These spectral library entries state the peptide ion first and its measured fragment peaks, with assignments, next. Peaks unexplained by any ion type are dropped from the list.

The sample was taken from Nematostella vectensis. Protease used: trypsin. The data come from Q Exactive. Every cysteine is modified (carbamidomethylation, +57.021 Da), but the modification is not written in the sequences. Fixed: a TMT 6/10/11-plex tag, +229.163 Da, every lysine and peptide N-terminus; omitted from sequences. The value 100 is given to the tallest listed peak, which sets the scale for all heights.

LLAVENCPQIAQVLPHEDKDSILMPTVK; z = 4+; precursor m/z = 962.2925
101.071 : 12 = imm(Q); 102.055 : 6 = imm(E); 133.043 : 28 = imm(C(cam)); 185.128 : 5 = int(LA); 198.123 : 13 = int(PQ-CO); 200.102 : 20 = int(AQ); 226.082 : 8 = int(EN-H2O); 226.118 : 100 = int(PQ); 230.169 : 37 = intact tag; 235.118 : 10 = int(PH);
244.092 : 9 = int(EN); 275.080 : 6 = int(NC); 299.170 : 14 = int(AQV); 313.186 : 9 = int(QIA); 315.258 : 5 = a1; 339.202 : 21 = int(PQI); 343.253 : 17 = b1; 376.275 : 42 = y1; 386.148 : 10 = int(CPQ); 410.238 : 11 = int(PQIA);
456.337 : 16 = b2; 475.343 : 12 = y2; 527.374 : 33 = b3; 538.296 : 8 = int(PQIAQ); 576.390 : 7 = y3; 626.442 : 48 = b4; 673.442 : 81 = y4; 755.483 : 37 = b5; 804.482 : 17 = y5; 869.526 : 41 = b6;
917.563 : 7 = y6; 951.469 : 7 = int(PHEDKD); 1001.561 : 10 = a7; 1029.557 : 87 = b7; 1117.682 : 6 = y8; 1254.667 : 19 = b9; 1367.750 : 19 = b10; 1438.786 : 6 = b11; 1589.966 : 12 = y10; 1665.913 : 5 = b13;
1704.992 : 5 = y11; 1971.091 : 7 = y13; 2068.146 : 43 = y14; 2181.229 : 11 = y15; 2479.392 : 8 = y18
Estimated confidence: 99%

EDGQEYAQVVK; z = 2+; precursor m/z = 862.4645
101.071 : 7 = imm(Q); 136.075 : 8 = imm(Y); 230.169 : 82 = intact tag; 331.216 : 8 = a1; 359.211 : 16 = b1; 376.274 : 100 = y1; 474.237 : 43 = b2; 475.342 : 36 = y2; 531.258 : 6 = b3; 574.410 : 15 = y3;
659.316 : 14 = b4; 702.467 : 13 = y4; 760.363 : 7 = a5; 773.503 : 15 = y5; 788.358 : 29 = b5; 923.424 : 5 = a6; 936.566 : 13 = y6; 951.420 : 20 = b6; 1022.457 : 18 = b7; 1065.608 : 7 = y7;
1122.519 : 5 = a8; 1150.517 : 41 = b8; 1249.583 : 18 = b9; 1250.689 : 13 = y9; 1348.651 : 13 = b10; 1365.713 : 6 = y10
Estimated confidence: 99%

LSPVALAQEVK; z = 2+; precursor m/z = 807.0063
101.071 : 9 = imm(Q); 169.133 : 4 = int(PV-CO); 197.127 : 3 = int(PV); 200.102 : 4 = int(AQ); 230.169 : 100 = intact tag; 268.165 : 4 = int(PVA); 284.159 : 2 = int(SPV); 315.258 : 26 = a1; 343.253 : 57 = b1; 355.196 : 5 = int(SPVA);
376.274 : 44 = y1; 381.248 : 3 = int(PVAL); 402.290 : 10 = a2; 412.274 : 3 = b2-H2O; 430.284 : 47 = b2; 475.342 : 22 = y2; 598.410 : 20 = a4; 604.385 : 13 = y3; 626.405 : 15 = b4; 669.445 : 5 = a5;
697.441 : 22 = b5; 715.414 : 4 = y4-NH3; 732.443 : 15 = y4; 803.478 : 22 = y5; 810.524 : 16 = b6; 881.560 : 12 = b7; 916.563 : 15 = y6; 987.599 : 16 = y7; 1009.621 : 7 = b8; 1086.665 : 4 = y8;
1138.662 : 14 = b9; 1183.719 : 29 = y9; 1237.735 : 7 = b10; 1270.752 : 21 = y10
Estimated confidence: 99%